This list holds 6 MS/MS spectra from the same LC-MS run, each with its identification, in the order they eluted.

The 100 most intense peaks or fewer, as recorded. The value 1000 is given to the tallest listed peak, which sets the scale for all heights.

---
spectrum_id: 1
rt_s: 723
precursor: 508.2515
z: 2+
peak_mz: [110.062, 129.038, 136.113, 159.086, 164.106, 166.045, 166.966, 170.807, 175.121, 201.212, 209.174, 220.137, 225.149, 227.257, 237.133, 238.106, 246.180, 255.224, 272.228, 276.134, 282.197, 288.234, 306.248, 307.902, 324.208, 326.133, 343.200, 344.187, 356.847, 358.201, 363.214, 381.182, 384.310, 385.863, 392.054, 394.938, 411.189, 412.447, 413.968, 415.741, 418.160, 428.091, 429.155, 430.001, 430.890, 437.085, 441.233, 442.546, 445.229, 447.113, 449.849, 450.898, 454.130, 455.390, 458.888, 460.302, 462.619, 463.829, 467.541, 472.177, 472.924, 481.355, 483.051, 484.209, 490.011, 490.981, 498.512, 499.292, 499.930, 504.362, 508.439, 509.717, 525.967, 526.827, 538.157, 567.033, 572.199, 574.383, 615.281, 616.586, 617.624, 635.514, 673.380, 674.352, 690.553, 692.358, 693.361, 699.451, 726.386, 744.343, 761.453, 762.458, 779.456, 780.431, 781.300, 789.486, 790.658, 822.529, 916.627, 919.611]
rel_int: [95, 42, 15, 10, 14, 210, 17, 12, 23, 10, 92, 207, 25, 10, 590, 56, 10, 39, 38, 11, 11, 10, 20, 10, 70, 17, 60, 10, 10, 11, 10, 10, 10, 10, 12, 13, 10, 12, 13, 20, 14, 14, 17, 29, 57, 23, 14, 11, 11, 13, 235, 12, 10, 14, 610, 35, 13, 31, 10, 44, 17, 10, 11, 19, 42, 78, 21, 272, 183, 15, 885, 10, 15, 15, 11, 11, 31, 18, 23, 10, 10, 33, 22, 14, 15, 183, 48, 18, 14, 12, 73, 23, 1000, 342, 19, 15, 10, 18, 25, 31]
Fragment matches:
* 175.121 = y1 +R
* 237.133 = b2 +VH
* 381.182 = b4 +SG
* 744.343 = b7 +YEA
Proposed sequence: VHSGYEAPR, very likely
Formula: C44H66N14O14
Precursor error: +0.2 ppm

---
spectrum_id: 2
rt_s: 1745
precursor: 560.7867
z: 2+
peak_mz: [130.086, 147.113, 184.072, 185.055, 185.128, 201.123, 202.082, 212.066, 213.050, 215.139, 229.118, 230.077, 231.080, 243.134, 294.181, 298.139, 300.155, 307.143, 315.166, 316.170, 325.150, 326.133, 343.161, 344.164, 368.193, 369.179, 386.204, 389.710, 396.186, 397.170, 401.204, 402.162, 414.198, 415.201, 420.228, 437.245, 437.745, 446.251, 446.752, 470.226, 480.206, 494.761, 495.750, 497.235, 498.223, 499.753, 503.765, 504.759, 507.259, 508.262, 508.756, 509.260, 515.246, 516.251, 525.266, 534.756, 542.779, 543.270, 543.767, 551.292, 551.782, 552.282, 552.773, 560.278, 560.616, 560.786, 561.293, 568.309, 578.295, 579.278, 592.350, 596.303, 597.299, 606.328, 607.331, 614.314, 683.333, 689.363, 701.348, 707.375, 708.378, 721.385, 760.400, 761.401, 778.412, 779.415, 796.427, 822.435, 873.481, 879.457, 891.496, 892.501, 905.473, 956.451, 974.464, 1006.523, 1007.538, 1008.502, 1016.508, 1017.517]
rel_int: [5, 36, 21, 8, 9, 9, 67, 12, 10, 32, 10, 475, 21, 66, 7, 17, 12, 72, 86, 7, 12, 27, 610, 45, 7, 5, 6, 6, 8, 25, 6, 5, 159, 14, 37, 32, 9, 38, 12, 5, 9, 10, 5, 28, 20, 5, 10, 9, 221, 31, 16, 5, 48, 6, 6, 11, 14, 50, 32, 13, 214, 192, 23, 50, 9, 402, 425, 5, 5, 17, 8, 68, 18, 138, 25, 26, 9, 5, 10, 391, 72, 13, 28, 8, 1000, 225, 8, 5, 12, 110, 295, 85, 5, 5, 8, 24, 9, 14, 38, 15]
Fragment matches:
* 147.113 = y1 +K
* 307.143 = y2 +C(+57.02)
* 420.228 = y3 +I
* 507.259 = y4 +S
* 606.328 = y5 +V
* 707.375 = y6 +T
* 778.412 = y7 +A
* 389.710 = y7++
* 891.496 = y8 +I
* 446.251 = y8++
* 1006.523 = y9 +D
* 503.765 = y9++
* 230.077 = b2 +ND
* 343.161 = b3 +I
* 414.198 = b4 +A
* 515.246 = b5 +T
* 614.314 = b6 +V
* 701.348 = b7 +S
* 974.464 = b9 +IC(+57.02)
* 130.086 = y1-NH3
* 689.363 = y6-H2O
* 760.400 = y7-H2O
* 873.481 = y8-H2O
* 437.245 = y8-H2O++
* 494.761 = y9-H2O++
* 212.066 = b2-H2O
* 213.050 = b2-NH3
* 325.150 = b3-H2O
* 326.133 = b3-NH3
* 396.186 = b4-H2O
* 397.170 = b4-NH3
* 497.235 = b5-H2O
* 498.223 = b5-NH3
* 596.303 = b6-H2O
* 683.333 = b7-H2O
* 796.427 = b8-H2O
* 956.451 = b9-H2O
* 202.082 = a2
* 315.166 = a3
* 386.204 = a4
* 551.782 = parent-H2O++
* 560.786 = parent++
* 185.128 = int(IA)
* 201.123 = int(TV)
* 229.118 = int(DI)
* 300.155 = int(DIA)
* 401.204 = int(DIAT)
* 231.080 = b2 iso1
* 316.170 = a3 iso1
* 344.164 = b3 iso1
* 415.201 = b4 iso1
* 437.745 = y8-H2O++ iso1
* 446.752 = y8++ iso1
* 508.262 = y4 iso1
* 509.260 = y4 iso2
* 516.251 = b5 iso1
* 552.282 = parent-H2O++ iso1
* 561.293 = parent++ iso1
* 607.331 = y5 iso1
* 708.378 = y6 iso1
* 761.401 = y7-H2O iso1
* 779.415 = y7 iso1
* 892.501 = y8 iso1
Proposed sequence: NDIATVSIC(+57.02)K, near certain
Formula: C46H81N13O17S
Precursor error: -0.5 ppm

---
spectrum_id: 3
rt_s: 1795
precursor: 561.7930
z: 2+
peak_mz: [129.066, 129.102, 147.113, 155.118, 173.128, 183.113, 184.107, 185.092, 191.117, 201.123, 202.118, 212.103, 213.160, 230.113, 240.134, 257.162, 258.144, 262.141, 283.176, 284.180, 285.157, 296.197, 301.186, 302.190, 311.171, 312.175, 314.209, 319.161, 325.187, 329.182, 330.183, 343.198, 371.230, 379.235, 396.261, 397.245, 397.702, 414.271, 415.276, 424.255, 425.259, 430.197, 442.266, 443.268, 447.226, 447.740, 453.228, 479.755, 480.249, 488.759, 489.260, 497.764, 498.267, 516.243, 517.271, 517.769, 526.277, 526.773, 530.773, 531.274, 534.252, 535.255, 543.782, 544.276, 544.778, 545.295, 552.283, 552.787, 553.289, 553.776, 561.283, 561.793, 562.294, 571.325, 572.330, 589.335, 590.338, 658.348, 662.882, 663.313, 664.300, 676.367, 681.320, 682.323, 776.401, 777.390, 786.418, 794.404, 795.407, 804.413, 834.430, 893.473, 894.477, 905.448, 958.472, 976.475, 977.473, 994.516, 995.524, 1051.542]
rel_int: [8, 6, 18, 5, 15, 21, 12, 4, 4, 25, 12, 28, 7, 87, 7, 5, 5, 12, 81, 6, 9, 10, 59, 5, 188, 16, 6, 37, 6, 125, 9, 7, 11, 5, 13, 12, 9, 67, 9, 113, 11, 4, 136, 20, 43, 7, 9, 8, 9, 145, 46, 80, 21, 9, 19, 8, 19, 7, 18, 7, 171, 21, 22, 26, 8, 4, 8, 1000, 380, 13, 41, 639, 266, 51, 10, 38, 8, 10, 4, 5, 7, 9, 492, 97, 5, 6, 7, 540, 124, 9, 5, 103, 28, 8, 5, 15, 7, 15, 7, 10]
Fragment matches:
* 147.113 = y1 +K
* 262.141 = y2 +D
* 319.161 = y3 +G
* 534.252 = y5 +SQ
* 681.320 = y6 +F
* 794.404 = y7 +L
* 397.702 = y7++
* 893.473 = y8 +V
* 994.516 = y9 +T
* 497.764 = y9++
* 1051.542 = y10 +G
* 526.277 = y10++
* 129.066 = b2 +AG
* 230.113 = b3 +T
* 329.182 = b4 +V
* 442.266 = b5 +L
* 589.335 = b6 +F
* 676.367 = b7 +S
* 976.475 = b10 +QGD
* 129.102 = y1-H2O
* 430.197 = y4-NH3
* 516.243 = y5-H2O
* 663.313 = y6-H2O
* 664.300 = y6-NH3
* 776.401 = y7-H2O
* 488.759 = y9-H2O++
* 517.271 = y10-H2O++
* 212.103 = b3-H2O
* 311.171 = b4-H2O
* 424.255 = b5-H2O
* 571.325 = b6-H2O
* 786.418 = b8-H2O
* 958.472 = b10-H2O
* 202.118 = a3
* 301.186 = a4
* 414.271 = a5
* 552.787 = parent-H2O++
* 561.793 = parent++
* 173.128 = int(TV-CO)
* 183.113 = int(TV-H2O)
* 201.123 = int(TV)
* 213.160 = int(VL)
* 240.134 = int(GTV-H2O)
* 258.144 = int(GTV)
* 296.197 = int(TVL-H2O)
* 314.209 = int(TVL)
* 371.230 = int(GTVL)
* 302.190 = a4 iso1
* 312.175 = b4-H2O iso1
* 330.183 = b4 iso1
* 415.276 = a5 iso1
* 425.259 = b5-H2O iso1
* 443.268 = b5 iso1
* 489.260 = y9-H2O++ iso1
* 498.267 = y9++ iso1
* 517.769 = y10-H2O++ iso1
* 535.255 = y5 iso1
* 553.289 = parent-H2O++ iso1
* 562.294 = parent++ iso1
* 572.330 = b6-H2O iso1
* 590.338 = b6 iso1
* 682.323 = y6 iso1
* 795.407 = y7 iso1
* 894.477 = y8 iso1
* 977.473 = b10 iso1
* 995.524 = y9 iso1
Proposed sequence: AGTVLFSQGDK, near certain
Formula: C49H79N13O17
Precursor error: -0.2 ppm

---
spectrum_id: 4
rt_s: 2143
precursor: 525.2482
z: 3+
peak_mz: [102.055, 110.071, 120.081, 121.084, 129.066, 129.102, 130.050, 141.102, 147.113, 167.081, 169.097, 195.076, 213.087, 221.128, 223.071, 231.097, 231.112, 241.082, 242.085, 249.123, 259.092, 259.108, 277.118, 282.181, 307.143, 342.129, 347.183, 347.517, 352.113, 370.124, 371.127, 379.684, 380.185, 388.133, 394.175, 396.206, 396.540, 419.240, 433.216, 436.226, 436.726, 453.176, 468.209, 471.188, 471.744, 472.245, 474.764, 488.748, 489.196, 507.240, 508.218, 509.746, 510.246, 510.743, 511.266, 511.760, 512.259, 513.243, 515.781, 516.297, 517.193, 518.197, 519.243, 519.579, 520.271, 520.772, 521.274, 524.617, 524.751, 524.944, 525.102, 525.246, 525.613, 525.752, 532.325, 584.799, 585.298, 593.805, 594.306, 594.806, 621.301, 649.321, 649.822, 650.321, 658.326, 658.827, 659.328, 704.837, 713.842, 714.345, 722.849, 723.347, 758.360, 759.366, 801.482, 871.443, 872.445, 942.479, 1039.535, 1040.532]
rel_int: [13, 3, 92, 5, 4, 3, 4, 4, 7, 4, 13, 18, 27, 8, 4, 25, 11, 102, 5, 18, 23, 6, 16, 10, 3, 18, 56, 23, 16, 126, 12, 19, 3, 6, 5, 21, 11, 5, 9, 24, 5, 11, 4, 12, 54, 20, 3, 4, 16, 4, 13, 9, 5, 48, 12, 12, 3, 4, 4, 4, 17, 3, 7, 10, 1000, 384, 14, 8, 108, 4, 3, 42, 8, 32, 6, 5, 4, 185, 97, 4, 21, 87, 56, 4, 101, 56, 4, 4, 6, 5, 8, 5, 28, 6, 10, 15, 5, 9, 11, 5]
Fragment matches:
* 147.113 = y1 +K
* 307.143 = y2 +C(+57.02)
* 394.175 = y3 +S
* 508.218 = y4 +N
* 621.301 = y5 +L
* 758.360 = y6 +H
* 379.684 = y6++
* 871.443 = y7 +L
* 436.226 = y7++
* 942.479 = y8 +A
* 471.744 = y8++
* 1039.535 = y9 +P
* 520.271 = y9++
* 593.805 = y10++ +F
* 396.206 = y10+++
* 658.326 = y11++ +E
* 722.849 = y12++ +E
* 259.092 = b2 +EE
* 388.133 = b3 +E
* 129.102 = y1-H2O
* 511.266 = y9-H2O++
* 511.760 = y9-NH3++
* 584.799 = y10-H2O++
* 649.321 = y11-H2O++
* 713.842 = y12-H2O++
* 241.082 = b2-H2O
* 370.124 = b3-H2O
* 517.193 = b4-H2O
* 102.055 = a1
* 231.097 = a2
* 519.243 = parent-H2O+++
* 525.246 = parent+++
* 141.102 = int(PA-CO)
* 169.097 = int(PA)
* 249.123 = int(EF-CO)
* 259.108 = int(EF-H2O)
* 277.118 = int(EF)
* 282.181 = int(PAL)
* 419.240 = int(PALH)
* 532.325 = int(PALHL)
* 110.071 = Imm-H
* 120.081 = Imm-F
* 121.084 = Imm-F iso1
* 242.085 = b2-H2O iso1
* 371.127 = b3-H2O iso1
* 380.185 = y6++ iso1
* 396.540 = y10+++ iso1
* 436.726 = y7++ iso1
* 472.245 = y8++ iso1
* 512.259 = y9-NH3++ iso1
* 518.197 = b4-H2O iso1
* 519.579 = parent-H2O+++ iso1
* 520.772 = y9++ iso1
* 521.274 = y9++ iso2
* 585.298 = y10-H2O++ iso1
* 594.306 = y10++ iso1
* 594.806 = y10++ iso2
* 649.822 = y11-H2O++ iso1
* 650.321 = y11-H2O++ iso2
* 658.827 = y11++ iso1
* 659.328 = y11++ iso2
* 714.345 = y12-H2O++ iso1
* 723.347 = y12++ iso1
* 759.366 = y6 iso1
* 872.445 = y7 iso1
* 1040.532 = y9 iso1
Proposed sequence: EEEFPALHLNSC(+57.02)K, near certain
Formula: C68H104N18O23S
Precursor error: -0.9 ppm

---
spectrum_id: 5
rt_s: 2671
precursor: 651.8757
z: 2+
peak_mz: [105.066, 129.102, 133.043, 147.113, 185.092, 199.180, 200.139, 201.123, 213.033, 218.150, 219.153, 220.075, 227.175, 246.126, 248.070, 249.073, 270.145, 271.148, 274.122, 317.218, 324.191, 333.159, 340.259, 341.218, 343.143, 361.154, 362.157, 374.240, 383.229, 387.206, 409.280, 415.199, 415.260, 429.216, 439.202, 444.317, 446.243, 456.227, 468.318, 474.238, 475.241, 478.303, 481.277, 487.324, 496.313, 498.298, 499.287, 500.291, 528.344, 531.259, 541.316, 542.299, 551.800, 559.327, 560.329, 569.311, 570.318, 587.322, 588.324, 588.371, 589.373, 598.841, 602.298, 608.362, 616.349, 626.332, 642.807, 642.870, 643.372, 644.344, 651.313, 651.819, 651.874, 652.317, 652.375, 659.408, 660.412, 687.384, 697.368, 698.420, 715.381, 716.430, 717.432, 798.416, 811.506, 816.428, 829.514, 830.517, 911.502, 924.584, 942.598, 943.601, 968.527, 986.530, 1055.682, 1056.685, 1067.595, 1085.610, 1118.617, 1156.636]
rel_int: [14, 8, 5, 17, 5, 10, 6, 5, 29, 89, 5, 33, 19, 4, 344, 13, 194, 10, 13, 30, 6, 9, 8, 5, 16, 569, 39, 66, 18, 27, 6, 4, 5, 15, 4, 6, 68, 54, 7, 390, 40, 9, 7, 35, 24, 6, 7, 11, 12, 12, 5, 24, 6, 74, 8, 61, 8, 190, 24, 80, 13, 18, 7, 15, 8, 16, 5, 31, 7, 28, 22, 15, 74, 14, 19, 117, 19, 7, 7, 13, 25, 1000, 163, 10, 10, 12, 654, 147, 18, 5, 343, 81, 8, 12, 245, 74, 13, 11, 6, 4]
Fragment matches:
* 147.113 = y1 +K
* 218.150 = y2 +A
* 317.218 = y3 +V
* 374.240 = y4 +G
* 487.324 = y5 +I
* 588.371 = y6 +T
* 659.408 = y7 +A
* 716.430 = y8 +G
* 829.514 = y9 +L
* 415.260 = y9++
* 942.598 = y10 +L
* 1055.682 = y11 +L
* 528.344 = y11++
* 608.362 = y12++ +C(+57.02)
* 248.070 = b2 +SC(+57.02)
* 361.154 = b3 +L
* 474.238 = b4 +L
* 587.322 = b5 +L
* 644.344 = b6 +G
* 715.381 = b7 +A
* 816.428 = b8 +T
* 986.530 = b10 +IG
* 1085.610 = b11 +V
* 1156.636 = b12 +A
* 129.102 = y1-H2O
* 200.139 = y2-H2O
* 201.123 = y2-NH3
* 698.420 = y8-H2O
* 811.506 = y9-H2O
* 924.584 = y10-H2O
* 343.143 = b3-H2O
* 456.227 = b4-H2O
* 569.311 = b5-H2O
* 626.332 = b6-H2O
* 697.368 = b7-H2O
* 798.416 = b8-H2O
* 911.502 = b9-H2O
* 968.527 = b10-H2O
* 1067.595 = b11-H2O
* 220.075 = a2
* 333.159 = a3
* 446.243 = a4
* 559.327 = a5
* 616.349 = a6
* 687.384 = a7
* 642.870 = parent-H2O++
* 651.874 = parent++
* 199.180 = int(LL-CO)
* 227.175 = int(LL)
* 246.126 = int(C(+57.02)L-CO)
* 274.122 = int(C(+57.02)L)
* 340.259 = int(LLL)
* 341.218 = int(IGVA)
* 387.206 = int(C(+57.02)LL)
* 500.291 = int(C(+57.02)LLL)
* 133.043 = Imm-C(cam)
* 219.153 = y2 iso1
* 249.073 = b2 iso1
* 362.157 = b3 iso1
* 475.241 = b4 iso1
* 560.329 = a5 iso1
* 570.318 = b5-H2O iso1
* 588.324 = b5 iso1
* 589.373 = y6 iso1
* 643.372 = parent-H2O++ iso1
* 652.375 = parent++ iso1
* 660.412 = y7 iso1
* 717.432 = y8 iso1
* 830.517 = y9 iso1
* 943.601 = y10 iso1
* 1056.685 = y11 iso1
Proposed sequence: SC(+57.02)LLLGATIGVAK, near certain
Formula: C57H103N15O17S
Precursor error: -0.7 ppm

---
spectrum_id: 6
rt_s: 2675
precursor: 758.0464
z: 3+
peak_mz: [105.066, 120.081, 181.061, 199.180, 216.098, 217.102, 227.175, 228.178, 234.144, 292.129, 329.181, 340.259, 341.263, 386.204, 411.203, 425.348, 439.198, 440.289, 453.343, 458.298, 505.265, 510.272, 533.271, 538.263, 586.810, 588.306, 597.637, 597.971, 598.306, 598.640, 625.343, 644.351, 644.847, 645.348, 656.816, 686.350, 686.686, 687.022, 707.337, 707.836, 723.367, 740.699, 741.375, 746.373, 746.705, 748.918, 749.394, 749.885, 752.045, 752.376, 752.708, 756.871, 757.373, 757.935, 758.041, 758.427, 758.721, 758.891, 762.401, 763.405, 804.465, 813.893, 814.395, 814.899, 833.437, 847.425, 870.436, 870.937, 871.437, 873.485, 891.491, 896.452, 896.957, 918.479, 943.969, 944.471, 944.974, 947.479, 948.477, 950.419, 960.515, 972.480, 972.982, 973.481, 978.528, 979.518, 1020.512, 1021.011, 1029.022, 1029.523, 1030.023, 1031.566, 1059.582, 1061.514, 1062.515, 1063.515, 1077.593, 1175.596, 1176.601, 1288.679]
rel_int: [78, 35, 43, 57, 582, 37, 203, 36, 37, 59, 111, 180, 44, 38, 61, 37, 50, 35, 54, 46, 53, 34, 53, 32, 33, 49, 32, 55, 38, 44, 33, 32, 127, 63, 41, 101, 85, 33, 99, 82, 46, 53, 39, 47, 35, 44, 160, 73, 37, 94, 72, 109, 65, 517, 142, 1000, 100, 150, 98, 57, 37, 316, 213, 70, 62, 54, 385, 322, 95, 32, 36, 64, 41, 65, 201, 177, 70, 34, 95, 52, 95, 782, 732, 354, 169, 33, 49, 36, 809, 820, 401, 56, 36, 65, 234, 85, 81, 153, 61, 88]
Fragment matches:
* 625.343 = y5
* 656.816 = y10++
* 707.337 = y11++ +T
* 813.893 = y13++ +NV
* 870.436 = y14++ +L
* 943.969 = y15++ +F
* 972.480 = y16++ +G
* 1029.022 = y17++ +L
* 686.350 = y17+++
* 216.098 = b2 +SQ
* 329.181 = b3 +L
* 386.204 = b4 +G
* 533.271 = b5 +F
* 960.515 = b9
* 1020.512 = y17-NH3++
* 752.045 = parent-H2O+++
* 752.376 = parent-NH3+++
* 120.081 = Imm-F
* 217.102 = b2 iso1
* 686.686 = y17+++ iso1
* 687.022 = y17+++ iso2
* 707.836 = y11++ iso1
* 752.708 = parent-NH3+++ iso1
* 814.395 = y13++ iso1
* 814.899 = y13++ iso2
* 870.937 = y14++ iso1
* 871.437 = y14++ iso2
* 944.471 = y15++ iso1
* 944.974 = y15++ iso2
* 972.982 = y16++ iso1
* 973.481 = y16++ iso2
* 1021.011 = y17-NH3++ iso1
* 1029.523 = y17++ iso1
* 1030.023 = y17++ iso2
Proposed sequence: SQLGFLNVTNYC(+57.02)HLAHELR, very likely / SQLGFLNVTNYC(+57.02)LHAHELR, long shot
Formula: C100H154N30O29S
Precursor error: -2.0 ppm

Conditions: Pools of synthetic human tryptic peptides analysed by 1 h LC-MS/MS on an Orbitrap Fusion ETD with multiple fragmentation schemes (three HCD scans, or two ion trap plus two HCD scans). Conditions of this sample: run type: standard. Fragmentation mode: HCD. Source: synthetic peptides.